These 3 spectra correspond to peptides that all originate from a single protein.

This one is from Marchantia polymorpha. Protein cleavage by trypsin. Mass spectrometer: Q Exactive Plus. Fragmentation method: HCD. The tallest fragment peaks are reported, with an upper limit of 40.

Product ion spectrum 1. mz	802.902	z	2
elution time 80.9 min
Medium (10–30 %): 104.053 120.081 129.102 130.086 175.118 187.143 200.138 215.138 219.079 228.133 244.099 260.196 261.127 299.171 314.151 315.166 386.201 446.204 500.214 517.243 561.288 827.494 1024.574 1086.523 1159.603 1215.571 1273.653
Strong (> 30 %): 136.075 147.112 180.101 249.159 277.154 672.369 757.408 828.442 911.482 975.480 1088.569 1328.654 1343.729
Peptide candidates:
- MSLNAIM(ox)APVADDLK: high
Assignments: M immonium (104.053) | y1-H2O (129.102) | y1-NH3 (130.086) | y1 (147.112) | b2 (219.079) | y2 (260.196) | internal-LNA (299.171) | b3-H2O (314.151) | internal-SLN (315.166) | internal-SLNA (386.201) | b4 (446.204) | b5-NH3 (500.214) | b5 (517.243) | y5 (561.288) | y7 (757.408) | y8 (828.442) | y9-CH4SO (911.482) | y9 (975.480) | y10 (1088.569) | y11 (1159.603) | y12 (1273.653)

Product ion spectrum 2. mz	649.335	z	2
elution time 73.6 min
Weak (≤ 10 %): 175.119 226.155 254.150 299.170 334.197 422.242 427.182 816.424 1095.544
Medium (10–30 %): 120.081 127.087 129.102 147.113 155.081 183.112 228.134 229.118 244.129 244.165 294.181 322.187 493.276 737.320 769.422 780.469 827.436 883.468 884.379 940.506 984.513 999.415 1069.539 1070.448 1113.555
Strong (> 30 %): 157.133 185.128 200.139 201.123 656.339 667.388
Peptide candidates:
- DLEC(cam)LPQGPLR: high
Assignments: y1 (175.119) | a2 (201.123) | b2 (229.118) | y6++ (334.197) | internal-PQGPL (493.276) | y6 (667.388) | y7 (780.469) | y8 (940.506) | y9 (1069.539)

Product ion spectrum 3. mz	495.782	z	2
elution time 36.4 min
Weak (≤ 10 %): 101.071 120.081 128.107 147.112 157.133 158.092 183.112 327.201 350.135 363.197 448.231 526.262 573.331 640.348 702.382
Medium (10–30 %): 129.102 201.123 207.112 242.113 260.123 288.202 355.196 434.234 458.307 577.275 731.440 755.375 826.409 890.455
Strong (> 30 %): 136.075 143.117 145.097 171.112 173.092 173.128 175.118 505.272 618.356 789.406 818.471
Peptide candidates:
- TASLIAASTR: high
Assignments: a2 (145.097) | y1-NH3 (158.092) | b2 (173.092) | internal-SL-CO (173.128) | y1 (175.118) | internal-SL-H2O (183.112) | internal-SL (201.123) | b3-H2O (242.113) | b3 (260.123) | b4-H2O (355.196) | y3 (363.197) | y4 (434.234) | y5 (505.272) | y6 (618.356) | y7 (731.440) | y8 (818.471)

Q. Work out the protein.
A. Solanesyl diphosphate synthase (AXG93_509s1320, A0A176W998).

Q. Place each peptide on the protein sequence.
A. MSLNAIMAPVADDLK (142-156), TASLIAASTR (318-327), DLECLPQGPLR (441-451).

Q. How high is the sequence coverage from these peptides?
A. 36 of its 466 residues (8%).